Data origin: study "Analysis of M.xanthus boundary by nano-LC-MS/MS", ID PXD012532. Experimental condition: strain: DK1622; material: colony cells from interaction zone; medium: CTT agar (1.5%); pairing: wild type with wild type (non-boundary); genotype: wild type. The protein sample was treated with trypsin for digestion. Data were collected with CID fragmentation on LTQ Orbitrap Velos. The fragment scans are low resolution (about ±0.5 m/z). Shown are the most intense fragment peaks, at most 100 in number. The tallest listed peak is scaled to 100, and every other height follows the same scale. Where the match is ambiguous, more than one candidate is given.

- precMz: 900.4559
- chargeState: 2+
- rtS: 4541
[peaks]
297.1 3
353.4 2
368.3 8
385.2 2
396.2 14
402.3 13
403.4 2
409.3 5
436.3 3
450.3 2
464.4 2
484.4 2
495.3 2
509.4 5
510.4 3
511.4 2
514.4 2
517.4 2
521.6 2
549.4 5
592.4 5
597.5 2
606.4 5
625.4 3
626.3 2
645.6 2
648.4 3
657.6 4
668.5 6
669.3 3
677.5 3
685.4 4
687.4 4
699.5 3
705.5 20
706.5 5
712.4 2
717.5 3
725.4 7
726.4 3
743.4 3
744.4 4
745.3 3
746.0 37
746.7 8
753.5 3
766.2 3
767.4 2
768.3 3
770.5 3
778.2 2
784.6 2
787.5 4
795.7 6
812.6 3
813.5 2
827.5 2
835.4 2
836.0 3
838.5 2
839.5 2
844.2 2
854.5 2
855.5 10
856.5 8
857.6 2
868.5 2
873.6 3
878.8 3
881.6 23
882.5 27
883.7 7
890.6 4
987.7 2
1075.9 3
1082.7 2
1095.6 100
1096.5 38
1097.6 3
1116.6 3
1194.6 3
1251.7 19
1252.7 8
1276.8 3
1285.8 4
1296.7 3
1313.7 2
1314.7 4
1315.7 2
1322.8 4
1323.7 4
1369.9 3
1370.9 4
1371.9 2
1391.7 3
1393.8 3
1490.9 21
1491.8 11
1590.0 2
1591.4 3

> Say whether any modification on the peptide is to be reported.
Modified: yes (carbamidomethylation on C10).

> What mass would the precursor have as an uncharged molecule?
It is 1798.897 Da, since (m/z − 1.00728) × 2 gives that value.

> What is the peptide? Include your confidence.
LPVPAAGVPC(+57.02)ISNDSFR
Certainty: very strong, 99%
Competing matches: nothing close

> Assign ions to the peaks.
y3 409.3
b6 549.4
b7 606.4
a8 677.5
b8-H2O 687.4
b8 705.5
b8 isotope 706.5
y6 725.4
y6 isotope 726.4
y14²⁺ 746.0
y7 838.5
y9 1095.6
y9 isotope 1096.5
y10 1194.6
y11 1251.7
y11 isotope 1252.7
b13 1276.8
y12 1322.8
b14 1391.7
y13 1393.8
y14 1490.9
y14 isotope 1491.8

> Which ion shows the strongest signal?
The peak at m/z 1095.6 comes from y9, that is, the last 9 residues (PCISNDSFR), charge 1+.

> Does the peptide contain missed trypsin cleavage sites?
None present.